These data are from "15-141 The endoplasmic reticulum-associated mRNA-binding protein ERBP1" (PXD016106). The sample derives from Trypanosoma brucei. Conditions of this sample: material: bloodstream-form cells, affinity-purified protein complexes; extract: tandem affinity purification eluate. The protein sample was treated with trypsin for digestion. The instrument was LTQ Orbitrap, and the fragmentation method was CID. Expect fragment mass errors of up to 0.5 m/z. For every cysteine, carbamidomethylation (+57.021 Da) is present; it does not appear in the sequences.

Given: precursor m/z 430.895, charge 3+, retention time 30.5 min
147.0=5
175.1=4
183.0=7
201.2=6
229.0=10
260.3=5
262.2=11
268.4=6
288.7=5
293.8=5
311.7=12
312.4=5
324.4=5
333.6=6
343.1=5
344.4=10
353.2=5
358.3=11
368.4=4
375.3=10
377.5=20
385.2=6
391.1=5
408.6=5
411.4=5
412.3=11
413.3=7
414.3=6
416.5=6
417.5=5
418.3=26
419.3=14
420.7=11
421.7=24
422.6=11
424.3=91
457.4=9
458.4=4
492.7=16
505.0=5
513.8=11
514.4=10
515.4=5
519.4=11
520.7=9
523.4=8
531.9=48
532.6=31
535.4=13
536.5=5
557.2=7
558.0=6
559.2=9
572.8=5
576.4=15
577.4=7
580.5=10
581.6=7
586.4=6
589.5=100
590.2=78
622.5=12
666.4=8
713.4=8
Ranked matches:
#1 LDKTGAEGQMLK (99%)
Modified residues: none
Chemical formula: C54H95N15O19S
Theoretical neutral mass: 1289.6649 Da
Bond coverage: 6 of 11
Protein's organism: Trypanosoma brucei
Fragment assignments: a2 at 201.2; b2 at 229.0; b6 2+ at 293.8; b7 2+ at 358.3; y4 at 519.4; y10 2+ at 531.9; b11 2+ at 572.8; y5 at 576.4; y5 iso1 at 577.4; y11-H2O 2+ at 580.5; b6 at 586.4; y11 2+ at 589.5